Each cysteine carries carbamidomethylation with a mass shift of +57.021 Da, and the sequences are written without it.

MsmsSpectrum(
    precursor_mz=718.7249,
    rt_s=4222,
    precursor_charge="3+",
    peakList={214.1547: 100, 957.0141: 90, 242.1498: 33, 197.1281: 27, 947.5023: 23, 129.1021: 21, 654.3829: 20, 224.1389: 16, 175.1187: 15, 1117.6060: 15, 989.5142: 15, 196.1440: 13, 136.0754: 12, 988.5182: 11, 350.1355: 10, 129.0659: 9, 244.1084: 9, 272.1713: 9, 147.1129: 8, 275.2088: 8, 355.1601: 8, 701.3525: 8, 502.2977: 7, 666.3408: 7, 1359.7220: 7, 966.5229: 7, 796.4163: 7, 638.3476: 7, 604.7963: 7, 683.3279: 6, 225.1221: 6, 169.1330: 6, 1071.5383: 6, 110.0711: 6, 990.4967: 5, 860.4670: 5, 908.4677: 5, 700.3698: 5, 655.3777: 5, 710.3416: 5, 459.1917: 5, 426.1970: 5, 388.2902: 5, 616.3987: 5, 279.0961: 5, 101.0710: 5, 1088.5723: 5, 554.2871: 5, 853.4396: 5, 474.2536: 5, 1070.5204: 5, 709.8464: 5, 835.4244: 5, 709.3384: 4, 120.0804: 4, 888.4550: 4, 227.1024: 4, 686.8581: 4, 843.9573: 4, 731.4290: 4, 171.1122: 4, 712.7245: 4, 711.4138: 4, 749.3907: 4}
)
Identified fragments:
147.1129	y1 +K
275.2088	y2 +K
388.2902	y3 +I
616.3987	y5 +EV
731.4290	y6 +D
860.4670	y7 +E
947.5023	y8 +S
474.2536	y8++
1117.6060	y10 +GI
1359.7220	y12 +EL
843.9573	y15++ +QAK
957.0141	y17++ +PE
638.3476	y17+++
242.1498	b2 +QI
129.1021	y1-H2O
224.1389	b2-H2O
225.1221	b2-NH3
101.0710	a1
214.1547	a2
712.7245	precursor-H2O+++
171.1122	internal LG
227.1024	internal PE
355.1601	internal PEQ
426.1970	internal PEQA
554.2871	internal PEQAK
Candidate: QIPEQAKELGISEDEVIKK
How sure: firm, 99%
Precursor mass error: -2.4 ppm | Observed mass: 2153.153 Da | Stretches of unproven order: Q1-I2, P3-E4, Q5-K7, E8-L9, G10-I11, E15-V16

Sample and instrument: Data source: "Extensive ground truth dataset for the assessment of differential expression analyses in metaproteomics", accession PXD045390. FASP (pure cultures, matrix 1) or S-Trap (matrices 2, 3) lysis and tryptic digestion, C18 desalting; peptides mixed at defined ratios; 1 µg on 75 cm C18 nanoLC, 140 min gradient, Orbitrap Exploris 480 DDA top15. The digest was prepared with trypsin. Spectra were recorded on Orbitrap Exploris 480 using HCD fragmentation.